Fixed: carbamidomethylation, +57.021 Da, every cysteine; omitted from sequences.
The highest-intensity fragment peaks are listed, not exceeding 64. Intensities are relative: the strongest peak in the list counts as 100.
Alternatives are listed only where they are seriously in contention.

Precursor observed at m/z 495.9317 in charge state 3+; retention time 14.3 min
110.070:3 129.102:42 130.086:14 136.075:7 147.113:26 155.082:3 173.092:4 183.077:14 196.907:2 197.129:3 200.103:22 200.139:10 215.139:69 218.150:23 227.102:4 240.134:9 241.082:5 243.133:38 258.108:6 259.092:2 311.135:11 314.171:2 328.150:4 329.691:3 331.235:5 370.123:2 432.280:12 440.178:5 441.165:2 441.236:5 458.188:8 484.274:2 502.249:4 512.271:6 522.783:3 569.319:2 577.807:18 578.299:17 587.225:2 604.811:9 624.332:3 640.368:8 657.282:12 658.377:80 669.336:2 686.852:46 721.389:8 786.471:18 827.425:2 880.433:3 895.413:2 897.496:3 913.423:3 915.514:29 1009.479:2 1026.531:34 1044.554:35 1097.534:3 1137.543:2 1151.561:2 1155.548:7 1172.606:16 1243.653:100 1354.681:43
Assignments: {"147.11": "y1", "218.15": "y2", "331.24": "y3", "432.28": "y4", "658.38": "y6", "329.69": "y6^2+", "786.47": "y7", "915.51": "y8", "1044.55": "y9", "522.78": "y9^2+", "1172.61": "y10", "1243.65": "y11", "686.85": "y12^2+", "243.13": "b2", "314.17": "b3", "1155.55": "b10", "129.10": "y1-H2O", "130.09": "y1-NH3", "200.14": "y2-H2O", "640.37": "y6-H2O", "897.50": "y8-H2O", "577.81": "y10-H2O^2+", "578.30": "y10-NH3^2+", "1354.68": "y12-H2O", "1137.54": "b10-H2O", "215.14": "a2", "200.10": "internal AQ", "227.10": "internal PE", "241.08": "internal EE-H2O", "258.11": "internal QE", "259.09": "internal EE", "328.15": "internal PET", "441.24": "internal PETL", "458.19": "internal EAQE", "512.27": "internal PETLA"}
Peptide matches:
1. IEAQEEKPETLAK 99%
Calculated mass: 1484.7722 Da
Share of listed intensity explained: 82%
Bonds covered: 11 of 12
Source protein: Uncharacterized protein (SMACR_03978, A0A8S9A0S3)
Precursor neutral mass: 1484.773 Da
Order taken from the database: P8-E9

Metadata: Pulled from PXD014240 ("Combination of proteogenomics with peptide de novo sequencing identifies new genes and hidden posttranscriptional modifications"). Organism(s): Sordaria macrospora. The sample: strain: R19027 (wild type); genotype: wild type; genome: PRJNA391581; material: mycelium; time: 7 days; medium: BMM liquid medium; method: trypsin digestion, pH 8. The enzyme used for digestion was trypsin.